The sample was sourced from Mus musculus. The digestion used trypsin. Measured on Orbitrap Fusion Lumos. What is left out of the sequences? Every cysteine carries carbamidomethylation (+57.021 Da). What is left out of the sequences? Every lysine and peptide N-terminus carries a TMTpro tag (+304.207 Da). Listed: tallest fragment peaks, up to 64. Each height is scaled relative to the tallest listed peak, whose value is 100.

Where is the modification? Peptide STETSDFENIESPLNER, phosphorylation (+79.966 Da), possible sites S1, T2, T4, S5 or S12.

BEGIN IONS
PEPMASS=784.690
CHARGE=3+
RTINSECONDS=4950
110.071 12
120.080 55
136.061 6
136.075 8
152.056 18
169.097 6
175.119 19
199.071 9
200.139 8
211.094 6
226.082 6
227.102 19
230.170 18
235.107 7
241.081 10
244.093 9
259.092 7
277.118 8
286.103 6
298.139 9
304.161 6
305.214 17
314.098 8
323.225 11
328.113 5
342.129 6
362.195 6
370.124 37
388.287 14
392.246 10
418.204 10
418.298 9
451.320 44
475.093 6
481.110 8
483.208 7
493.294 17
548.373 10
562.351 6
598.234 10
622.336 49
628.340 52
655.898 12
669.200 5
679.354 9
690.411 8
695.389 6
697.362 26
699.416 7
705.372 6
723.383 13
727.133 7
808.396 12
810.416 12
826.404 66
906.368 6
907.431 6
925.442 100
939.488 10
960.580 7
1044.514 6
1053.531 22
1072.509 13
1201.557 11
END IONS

S12 fits b5 at 810.416, b6 at 925.442 and b7 at 1072.509; the alternative, S5, fails to. Putting the modification on S12 matches b4 at 723.383, b6 at 925.442 and b7 at 1072.509; putting it on T4 does not. S12 accounts for b2 at 493.294, b3 at 622.336 and b6 at 925.442, which T2 cannot do. Modified at S12: STETSDFENIES(ph)PLNER.

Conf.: 99%
Fragment ions:
120.080	imm F
175.119	y1
226.082	internal EN-H2O
244.093	internal EN
277.118	internal FE
304.161	y2
305.214	cleaved tag
392.246	b1
418.204	y3
493.294	b2
622.336	b3
628.340	y5
695.389	a4
697.362	y6-H3PO4
705.372	b4-H2O
723.383	b4
810.416	b5
826.404	y7-H3PO4
906.368	y7-H2O
907.431	b6-H2O
925.442	b6
939.488	y8-H3PO4
1044.514	a7
1053.531	y9-H3PO4
1072.509	b7
1201.557	b8